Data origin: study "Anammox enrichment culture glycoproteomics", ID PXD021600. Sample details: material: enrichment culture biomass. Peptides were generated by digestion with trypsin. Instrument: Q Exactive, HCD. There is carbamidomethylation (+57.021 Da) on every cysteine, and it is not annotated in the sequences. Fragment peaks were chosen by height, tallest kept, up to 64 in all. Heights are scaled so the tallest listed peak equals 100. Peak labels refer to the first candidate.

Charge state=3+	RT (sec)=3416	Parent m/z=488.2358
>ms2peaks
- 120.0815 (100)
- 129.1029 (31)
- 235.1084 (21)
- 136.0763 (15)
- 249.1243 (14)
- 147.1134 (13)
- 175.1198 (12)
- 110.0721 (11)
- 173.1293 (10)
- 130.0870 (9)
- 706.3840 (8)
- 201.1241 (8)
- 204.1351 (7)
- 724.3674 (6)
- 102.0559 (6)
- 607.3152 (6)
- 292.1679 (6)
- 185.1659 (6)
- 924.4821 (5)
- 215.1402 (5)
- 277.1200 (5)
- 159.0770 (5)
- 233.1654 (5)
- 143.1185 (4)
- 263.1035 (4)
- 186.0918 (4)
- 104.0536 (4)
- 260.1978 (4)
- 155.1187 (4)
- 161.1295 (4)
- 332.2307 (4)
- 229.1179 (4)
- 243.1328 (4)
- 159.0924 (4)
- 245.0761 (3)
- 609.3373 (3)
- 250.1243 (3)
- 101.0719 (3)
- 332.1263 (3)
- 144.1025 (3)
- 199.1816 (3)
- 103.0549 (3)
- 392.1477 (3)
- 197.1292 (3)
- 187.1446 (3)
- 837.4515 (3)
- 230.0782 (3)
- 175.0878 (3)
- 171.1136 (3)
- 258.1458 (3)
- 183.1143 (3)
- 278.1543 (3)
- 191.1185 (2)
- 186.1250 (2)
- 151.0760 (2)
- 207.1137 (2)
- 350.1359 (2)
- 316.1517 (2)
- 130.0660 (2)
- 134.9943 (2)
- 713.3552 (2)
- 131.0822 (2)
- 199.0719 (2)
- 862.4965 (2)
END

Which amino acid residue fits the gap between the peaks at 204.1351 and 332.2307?
Peak-to-peak difference 128.0956; matches lysine (K), residue mass 128.0950.

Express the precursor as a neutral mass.
From (m/z − 1.00728) × 3 we get 1461.686 Da.

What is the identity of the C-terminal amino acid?
Lysine, written K.

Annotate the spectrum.
ion	m/z
y1 +K	147.1134
y2 +G	204.1351
y3 +K	332.2307
y5 +NY	609.3373
y6 +D	724.3674
y7 +L	837.4515
y8 +S	924.4821
b2 +FE	277.1200
b3 +D	392.1477
y1-H2O	129.1029
y1-NH3	130.0870
y2-H2O	186.1250
a2	249.1243
int(SL-CO)	173.1293
int(SL-H2O)	183.1143
int(SL)	201.1241
int(FS-CO)	207.1137
int(LD)	229.1179
int(DN)	230.0782
int(FS)	235.1084
int(ED)	245.0761
int(DF)	263.1035
int(YK)	292.1679
int(SLD)	316.1517
int(DFS-H2O)	332.1263
int(DFS)	350.1359
Imm-E	102.0559
Imm-F	120.0815
Imm-Y	136.0763

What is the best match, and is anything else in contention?
FEDFSLDNYKGK [almost certain]